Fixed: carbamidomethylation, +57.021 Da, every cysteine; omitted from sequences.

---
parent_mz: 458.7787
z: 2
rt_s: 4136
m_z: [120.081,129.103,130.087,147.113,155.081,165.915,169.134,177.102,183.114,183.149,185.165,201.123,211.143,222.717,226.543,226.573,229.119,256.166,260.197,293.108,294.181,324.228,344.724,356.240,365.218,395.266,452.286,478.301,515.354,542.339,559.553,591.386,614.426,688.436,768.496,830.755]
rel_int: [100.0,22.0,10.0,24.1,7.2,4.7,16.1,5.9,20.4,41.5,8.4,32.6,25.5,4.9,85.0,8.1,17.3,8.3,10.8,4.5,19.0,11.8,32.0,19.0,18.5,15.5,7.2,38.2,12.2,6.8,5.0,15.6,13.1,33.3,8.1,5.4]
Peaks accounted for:
  120.081 immonium F
  129.103 y1-H2O
  130.087 y1-NH3
  147.113 y1
  183.149 internal PI-CO
  201.123 a2
  211.143 internal PI
  229.119 b2
  294.181 y2
  324.228 internal PIL
  344.724 y6 2+
  365.218 y3
  395.266 internal PILA
  478.301 y4
  591.386 y5
  688.436 y6
Candidate: LDPILAFK
Conf.: 0.99
Mods: none | Formula: C45H73N9O11 | Error: -0.1 ppm | Bonds covered: 6 of 7 | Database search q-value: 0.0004 | Source protein: Calnexin (FOMPIDRAFT_1040529, S8FQB4) | Location: 1447-1454 | Measured neutral mass: 915.543 Da | Order not shown by the fragments: L1-D2

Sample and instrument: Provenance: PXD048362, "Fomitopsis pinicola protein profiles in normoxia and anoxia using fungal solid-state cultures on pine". The analysed material came from Fomitopsis pinicola. Protease: trypsin. The instrument was Orbitrap Exploris 480.